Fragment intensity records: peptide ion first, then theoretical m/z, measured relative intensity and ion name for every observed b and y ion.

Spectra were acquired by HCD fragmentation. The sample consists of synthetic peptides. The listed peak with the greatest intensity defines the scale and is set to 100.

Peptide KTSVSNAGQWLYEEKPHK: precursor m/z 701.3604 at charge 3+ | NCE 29
	mz:930.468 ab:100 "y7+"
	mz:873.442 ab:67 "b9+"
	mz:987.489 ab:54 "y17++"
	mz:159.095 ab:52 "b3++"
	mz:381.224 ab:42 "y3+"
	mz:1043.552 ab:37 "y8+"
	mz:767.405 ab:35 "y6+"
	mz:1059.522 ab:34 "b10+"
	mz:936.966 ab:34 "y16++"
	mz:147.113 ab:26 "y1+"
	mz:843.915 ab:25 "y14++"
	mz:615.319 ab:22 "y9++"
	mz:1172.606 ab:18 "b11+"
	mz:509.319 ab:17 "y4+"
	mz:465.738 ab:17 "y7++"
	mz:638.362 ab:17 "y5+"
	mz:978.484 ab:17 "b17++"
	mz:530.265 ab:16 "b10++"
	mz:1229.631 ab:15 "y9+"
	mz:522.280 ab:12 "y8++"
	mz:437.225 ab:10 "b9++"
	mz:707.859 ab:10 "y11++"
	mz:344.685 ab:8 "b7++"
	mz:688.362 ab:8 "b7+"
	mz:893.450 ab:8 "y15++"
	mz:745.384 ab:8 "b8+"
	mz:861.428 ab:7 "b15++"
	mz:416.250 ab:7 "b4+"
	mz:1335.669 ab:7 "b12+"
	mz:230.150 ab:6 "b2+"
	mz:617.325 ab:6 "b6+"
	mz:1593.754 ab:6 "b14+"

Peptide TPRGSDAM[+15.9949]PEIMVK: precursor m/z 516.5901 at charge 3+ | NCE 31
	mz:716.401 ab:100 "y6+"
	mz:685.326 ab:98 "b7+"
	mz:358.704 ab:28 "y6++"
	mz:614.289 ab:27 "b6+"
	mz:147.113 ab:15 "y1+"
	mz:832.362 ab:13 "b8+"
	mz:490.306 ab:13 "y4+"
	mz:343.167 ab:12 "b7++"
	mz:377.222 ab:9 "y3+"
	mz:619.348 ab:6 "y5+"
	mz:416.685 ab:6 "b8++"
	mz:246.181 ab:5 "y2+"
	mz:199.108 ab:4 "b2+"
	mz:307.648 ab:3 "b6++"
	mz:432.222 ab:3 "y7++"
	mz:529.732 ab:2 "b10++"
	mz:499.262 ab:2 "b5+"
	mz:675.331 ab:2 "y12++"
	mz:863.437 ab:2 "y7+"
	mz:723.858 ab:2 "y13++"
	mz:355.209 ab:1 "b3+"
	mz:934.474 ab:1 "y8+"
	mz:597.281 ab:1 "y11++"

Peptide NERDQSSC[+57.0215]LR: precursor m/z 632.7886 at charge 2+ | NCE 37
	mz:175.119 ab:100 "y1+"
	mz:622.298 ab:58 "y5+"
	mz:511.246 ab:52 "y8++"
	mz:750.356 ab:46 "y6+"
	mz:865.383 ab:46 "y7+"
	mz:515.221 ab:36 "b4+"
	mz:977.374 ab:36 "b8+"
	mz:817.344 ab:14 "b7+"
	mz:535.266 ab:13 "y4+"